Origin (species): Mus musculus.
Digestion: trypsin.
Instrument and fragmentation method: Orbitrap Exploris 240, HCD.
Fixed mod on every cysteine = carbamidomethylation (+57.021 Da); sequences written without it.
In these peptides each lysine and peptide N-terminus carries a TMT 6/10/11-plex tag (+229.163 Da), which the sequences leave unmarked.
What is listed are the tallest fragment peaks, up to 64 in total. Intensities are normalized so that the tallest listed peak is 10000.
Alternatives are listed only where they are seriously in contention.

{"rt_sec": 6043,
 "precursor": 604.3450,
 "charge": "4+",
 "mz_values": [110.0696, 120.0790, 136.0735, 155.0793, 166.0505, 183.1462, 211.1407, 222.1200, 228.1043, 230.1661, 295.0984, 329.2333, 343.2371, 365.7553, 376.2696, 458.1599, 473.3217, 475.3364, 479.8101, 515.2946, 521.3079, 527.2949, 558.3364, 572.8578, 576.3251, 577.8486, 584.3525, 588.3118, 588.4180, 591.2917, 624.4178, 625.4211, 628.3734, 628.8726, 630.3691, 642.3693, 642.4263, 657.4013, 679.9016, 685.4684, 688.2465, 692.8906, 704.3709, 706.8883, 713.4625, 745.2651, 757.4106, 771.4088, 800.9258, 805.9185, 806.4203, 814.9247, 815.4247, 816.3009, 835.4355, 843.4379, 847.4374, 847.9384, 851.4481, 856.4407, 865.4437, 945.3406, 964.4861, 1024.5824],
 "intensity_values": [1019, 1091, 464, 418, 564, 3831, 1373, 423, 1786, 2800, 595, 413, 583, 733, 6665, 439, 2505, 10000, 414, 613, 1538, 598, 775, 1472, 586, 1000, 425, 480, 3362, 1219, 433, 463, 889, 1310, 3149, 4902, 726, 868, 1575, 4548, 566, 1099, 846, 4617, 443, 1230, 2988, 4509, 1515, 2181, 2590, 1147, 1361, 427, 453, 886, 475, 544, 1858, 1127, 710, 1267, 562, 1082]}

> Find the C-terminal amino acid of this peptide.
That is lysine (K).

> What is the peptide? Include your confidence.
LSQVLRDLEEESTPIVK 99%

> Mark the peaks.
ion	m/z
int(PI-CO)	183.1462
int(PI)	211.1407
tag ion	230.1661
y4²⁺	343.2371
y1	376.2696
y2	475.3364
b7²⁺	521.3079
b3	558.3364
b8²⁺	577.8486
y3	588.4180
b9²⁺	642.3693
b4	657.4013
y4	685.4684
b10²⁺	706.8883
b11²⁺	771.4088
b12-H2O²⁺	805.9185
b12-H2O²⁺+i	806.4203
b12²⁺	814.9247
b12²⁺+i	815.4247
b13-H2O²⁺	856.4407
b13²⁺	865.4437
b7-NH3	1024.5824

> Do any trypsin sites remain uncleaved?
1 missed, following R6.

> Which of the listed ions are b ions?
b3, b4, b7, b8, b9, b10, b11, b12 and b13.

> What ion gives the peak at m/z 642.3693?
The peak at m/z 642.3693 is b9²⁺: the first 9 residues (LSQVLRDLE), charge 2+.